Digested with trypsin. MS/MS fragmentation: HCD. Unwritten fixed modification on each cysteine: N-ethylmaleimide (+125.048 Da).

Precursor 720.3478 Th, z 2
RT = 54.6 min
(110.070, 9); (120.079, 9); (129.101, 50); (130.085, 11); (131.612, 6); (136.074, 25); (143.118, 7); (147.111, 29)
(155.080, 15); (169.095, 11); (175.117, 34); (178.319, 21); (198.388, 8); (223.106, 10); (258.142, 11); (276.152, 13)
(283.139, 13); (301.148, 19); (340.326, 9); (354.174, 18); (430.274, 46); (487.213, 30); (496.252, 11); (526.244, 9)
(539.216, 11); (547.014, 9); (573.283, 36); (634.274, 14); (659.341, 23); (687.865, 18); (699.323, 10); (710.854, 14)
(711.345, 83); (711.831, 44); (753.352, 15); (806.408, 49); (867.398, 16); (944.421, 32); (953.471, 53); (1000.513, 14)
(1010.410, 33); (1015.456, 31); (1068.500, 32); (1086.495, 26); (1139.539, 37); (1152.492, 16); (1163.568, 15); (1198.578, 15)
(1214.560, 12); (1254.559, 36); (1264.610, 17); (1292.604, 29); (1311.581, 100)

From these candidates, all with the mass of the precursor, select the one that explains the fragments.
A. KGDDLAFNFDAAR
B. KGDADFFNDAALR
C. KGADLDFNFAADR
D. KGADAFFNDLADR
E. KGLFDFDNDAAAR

B
The number of matched b and y ions is 5 for A, 14 for B, 4 for C, 4 for D and 3 for E.

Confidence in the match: confident, 99%
Fragment annotation: imm. F (120.079), b(2)-NH3 (169.095), y(1) (175.117), b(3)-H2O (283.139), b(3) (301.148), b(4)-H2O (354.174), y(4) (430.274), b(5) (487.213), y(9)-NH3^2 (526.244), b(6) (634.274), y(6) (659.341), prec-H2O^2 (711.345), prec-NH3^2 (711.831), y(7) (806.408), y(8) (953.471), b(9) (1010.410), y(9) (1068.500), y(10) (1139.539), b(11) (1152.492), y(11) (1254.559), y(12) (1311.581)